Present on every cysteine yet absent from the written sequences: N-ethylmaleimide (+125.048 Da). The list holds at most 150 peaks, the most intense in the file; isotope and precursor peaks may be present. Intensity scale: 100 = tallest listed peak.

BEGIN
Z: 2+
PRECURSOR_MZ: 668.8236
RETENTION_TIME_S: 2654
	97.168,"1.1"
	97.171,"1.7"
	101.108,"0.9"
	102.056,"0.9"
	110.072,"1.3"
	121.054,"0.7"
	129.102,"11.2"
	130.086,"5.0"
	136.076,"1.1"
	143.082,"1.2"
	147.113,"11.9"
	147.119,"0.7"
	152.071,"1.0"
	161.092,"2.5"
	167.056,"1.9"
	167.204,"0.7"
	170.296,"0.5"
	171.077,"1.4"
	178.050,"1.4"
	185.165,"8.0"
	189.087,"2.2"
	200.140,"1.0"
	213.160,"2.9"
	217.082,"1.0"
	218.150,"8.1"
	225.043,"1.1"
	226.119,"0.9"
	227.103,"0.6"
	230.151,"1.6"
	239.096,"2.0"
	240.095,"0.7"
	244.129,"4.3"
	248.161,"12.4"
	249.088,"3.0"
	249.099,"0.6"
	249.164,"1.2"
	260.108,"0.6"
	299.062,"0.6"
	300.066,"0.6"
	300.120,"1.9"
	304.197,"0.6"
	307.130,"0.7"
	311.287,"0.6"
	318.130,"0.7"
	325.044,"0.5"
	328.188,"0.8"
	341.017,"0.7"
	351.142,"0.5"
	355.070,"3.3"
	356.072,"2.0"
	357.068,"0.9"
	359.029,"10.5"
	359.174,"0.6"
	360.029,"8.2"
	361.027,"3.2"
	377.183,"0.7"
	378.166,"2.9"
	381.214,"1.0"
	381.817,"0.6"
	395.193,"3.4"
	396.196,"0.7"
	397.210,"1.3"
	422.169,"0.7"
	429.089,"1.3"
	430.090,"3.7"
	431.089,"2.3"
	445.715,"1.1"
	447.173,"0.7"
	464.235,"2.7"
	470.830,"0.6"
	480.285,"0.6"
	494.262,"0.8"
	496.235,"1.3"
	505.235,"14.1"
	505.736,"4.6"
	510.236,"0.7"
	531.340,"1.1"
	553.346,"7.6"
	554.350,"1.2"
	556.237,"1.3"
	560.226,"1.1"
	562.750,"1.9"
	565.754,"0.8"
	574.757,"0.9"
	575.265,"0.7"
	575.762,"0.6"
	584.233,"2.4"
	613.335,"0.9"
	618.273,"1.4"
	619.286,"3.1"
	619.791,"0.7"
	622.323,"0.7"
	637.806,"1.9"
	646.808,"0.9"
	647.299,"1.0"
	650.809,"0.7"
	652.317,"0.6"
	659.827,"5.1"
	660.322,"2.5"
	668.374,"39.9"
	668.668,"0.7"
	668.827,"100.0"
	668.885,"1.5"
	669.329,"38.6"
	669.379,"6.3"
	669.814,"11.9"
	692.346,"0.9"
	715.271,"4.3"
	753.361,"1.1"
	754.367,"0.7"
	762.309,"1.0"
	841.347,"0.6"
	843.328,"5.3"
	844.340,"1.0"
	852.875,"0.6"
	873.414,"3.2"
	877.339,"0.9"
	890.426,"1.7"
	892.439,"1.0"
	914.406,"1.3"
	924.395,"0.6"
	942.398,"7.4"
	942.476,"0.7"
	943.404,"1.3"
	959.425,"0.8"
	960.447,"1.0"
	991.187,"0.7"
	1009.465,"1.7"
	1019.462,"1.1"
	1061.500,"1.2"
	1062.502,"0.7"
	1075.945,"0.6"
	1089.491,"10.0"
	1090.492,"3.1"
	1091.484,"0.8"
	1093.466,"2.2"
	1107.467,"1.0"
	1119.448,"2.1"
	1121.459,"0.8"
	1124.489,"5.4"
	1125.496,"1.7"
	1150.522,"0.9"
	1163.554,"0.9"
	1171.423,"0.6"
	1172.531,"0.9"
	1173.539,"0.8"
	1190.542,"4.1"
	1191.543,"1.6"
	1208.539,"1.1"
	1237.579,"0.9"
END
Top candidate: VIDERMESETK - 99%
Modifications: none; Elemental formula: C54H93N15O22S; Theoretical neutral mass: 1335.6340 Da; Precursor mass error: -1.0 ppm; Cleavages seen: 8 of 10; Protein: Eukaryotic translation initiation factor 4G1, isoform B (eIF4G1, A8DZ29); Location: 1070-1080; Organism: Drosophila melanogaster; Neutral mass: 1335.633 Da; Order not fixed by the main ion series: E4-R5, M6-E7
Fragment assignments:
101.108 imm K
102.056 imm E
129.102 y1-H2O
130.086 y1-NH3
147.113 y1
185.165 a2
213.160 b2
230.151 y2-H2O
248.161 y2
249.164 y2 13C
328.188 b3
464.235 y4
496.235 y8-H2O 2+
505.235 y8 2+
505.736 y8 2+ 13C
562.750 y9 2+
613.335 b5
619.286 y10 2+
619.791 y10 2+ 13C
659.827 parent-H2O 2+
668.827 parent 2+
669.329 parent 2+ 13C
873.414 b7
960.447 b8
1009.465 y8
1061.500 a9
1062.502 a9 13C
1089.491 b9
1090.492 b9 13C
1107.467 y9-NH3
1124.489 y9
1125.496 y9 13C
1172.531 b10-H2O
1173.539 b10-H2O 13C
1190.542 b10
1191.543 b10 13C
1237.579 y10
Another precursor seems to contribute: TSEEHM[+15.9949]QVYAK, charge 2, m/z 669.80; its peaks: b2 189.087, y2 218.150, b3 318.130, y3 381.214, b4 447.173, y4 480.285, b5 584.233, y7 892.439, b9 1121.459, y9 1150.522

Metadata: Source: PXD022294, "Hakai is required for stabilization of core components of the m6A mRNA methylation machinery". The sample was prepared from Drosophila melanogaster. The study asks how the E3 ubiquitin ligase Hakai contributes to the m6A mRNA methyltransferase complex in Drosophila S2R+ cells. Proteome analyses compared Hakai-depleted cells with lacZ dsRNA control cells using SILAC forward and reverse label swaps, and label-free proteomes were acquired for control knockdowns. Digestion was done with trypsin. These are HCD spectra acquired on Q Exactive Plus.